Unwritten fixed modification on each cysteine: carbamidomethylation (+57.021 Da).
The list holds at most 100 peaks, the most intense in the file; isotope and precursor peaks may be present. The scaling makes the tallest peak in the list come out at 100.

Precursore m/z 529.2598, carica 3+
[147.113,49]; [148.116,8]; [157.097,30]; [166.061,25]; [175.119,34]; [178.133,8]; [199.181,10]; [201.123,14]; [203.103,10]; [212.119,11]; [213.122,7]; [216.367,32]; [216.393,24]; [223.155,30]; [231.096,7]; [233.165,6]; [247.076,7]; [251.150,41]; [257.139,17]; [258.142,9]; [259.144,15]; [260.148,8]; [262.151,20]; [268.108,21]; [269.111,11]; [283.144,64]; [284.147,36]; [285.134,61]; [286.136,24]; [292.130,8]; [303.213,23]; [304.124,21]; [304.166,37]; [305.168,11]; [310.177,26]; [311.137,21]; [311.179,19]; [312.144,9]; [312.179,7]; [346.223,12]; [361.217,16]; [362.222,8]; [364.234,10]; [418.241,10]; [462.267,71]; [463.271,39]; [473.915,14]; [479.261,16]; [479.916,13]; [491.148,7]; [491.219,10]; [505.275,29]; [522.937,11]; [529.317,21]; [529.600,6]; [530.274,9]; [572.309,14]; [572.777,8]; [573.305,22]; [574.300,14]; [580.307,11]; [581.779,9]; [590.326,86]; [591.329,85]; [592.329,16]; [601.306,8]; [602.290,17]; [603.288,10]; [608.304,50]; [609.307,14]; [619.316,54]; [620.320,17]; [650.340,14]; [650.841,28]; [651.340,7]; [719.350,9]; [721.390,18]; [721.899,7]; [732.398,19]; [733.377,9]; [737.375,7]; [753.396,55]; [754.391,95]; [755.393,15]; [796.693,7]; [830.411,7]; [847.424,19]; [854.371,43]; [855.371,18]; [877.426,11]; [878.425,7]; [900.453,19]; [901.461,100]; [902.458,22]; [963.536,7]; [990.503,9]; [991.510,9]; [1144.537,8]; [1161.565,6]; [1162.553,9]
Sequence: HLIDEMDLNSDRK (near certain, 99%)
PTMs: none
Theoretical neutral mass: 1584.7566 Da
Intensity explained: 24%
Backbone bonds with an ion: 11 of 12
Protein: Reticulocalbin-2 (RCN2, Q0VCQ9)
Location: 270-282
Species: Bos taurus
Measured neutral mass: 1584.758 Da
Order taken from the database: H1-L2
Ions assigned: 147.11 y1 | 148.12 y1 iso1 | 223.16 a2 | 251.15 b2 | 303.21 y2 | 346.22 b3-H2O | 364.23 b3 | 418.24 y3 | 479.26 b4 | 491.15 int DEMD | 505.28 y4 | 580.31 a5 | 601.31 y5-H2O | 602.29 y5-NH3 | 603.29 y5-NH3 iso1 | 608.30 b5 | 609.31 b5 iso1 | 619.32 y5 | 620.32 y5 iso1 | 732.40 y6 | 847.42 y7 | 854.37 b7 | 855.37 b7 iso1
Likely also present: GVFYQTVSR, 2+, precursor 528.78. Ions: 157.10 b2 | 175.12 y1 | 262.15 y2 | 304.17 b3 | 361.22 y3 | 462.27 y4 | 590.33 y5 | 900.45 y7

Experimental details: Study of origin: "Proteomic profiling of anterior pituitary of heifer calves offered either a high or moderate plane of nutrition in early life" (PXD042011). The analysed material came from Bos taurus. Sample details: material: anterior pituitary; time: 21 weeks of age. Protein digestion was performed with trypsin. Acquisition details: instrument Q Exactive HF, fragmentation HCD.